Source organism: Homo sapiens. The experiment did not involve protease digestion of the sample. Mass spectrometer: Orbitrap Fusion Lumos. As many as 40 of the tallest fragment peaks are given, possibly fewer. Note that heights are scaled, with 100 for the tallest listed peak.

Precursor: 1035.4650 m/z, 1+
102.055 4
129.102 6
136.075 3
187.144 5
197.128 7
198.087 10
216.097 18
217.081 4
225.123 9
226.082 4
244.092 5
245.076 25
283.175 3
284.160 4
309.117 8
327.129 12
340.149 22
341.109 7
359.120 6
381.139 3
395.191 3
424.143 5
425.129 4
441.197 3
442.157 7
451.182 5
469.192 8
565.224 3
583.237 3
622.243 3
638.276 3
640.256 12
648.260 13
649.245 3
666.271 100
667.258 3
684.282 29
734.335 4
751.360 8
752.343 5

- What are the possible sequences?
  [Gln->pyro-Glu]-QLDENTIGY
Est. probability: 99%

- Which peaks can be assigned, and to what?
  225.12 b2; 340.15 b3; 469.19 b4; 583.24 b5; 684.28 b6; 451.18 b4-18; 565.22 b5-18; 666.27 b6-18; 667.26 b6-17; 197.13 a2; 441.20 a4; 198.09 int. NT-18; 216.10 int. NT; 217.08 int. DE-28; 226.08 int. EN-18; 244.09 int. EN; 245.08 int. DE; 341.11 int. DEN-18; 359.12 int. DEN; 102.06 immonium E; 136.08 immonium Y

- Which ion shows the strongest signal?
  What appears at m/z 666.271 is b6-18, namely the first 6 residues (QLDENT), charge 1+ after loss of water.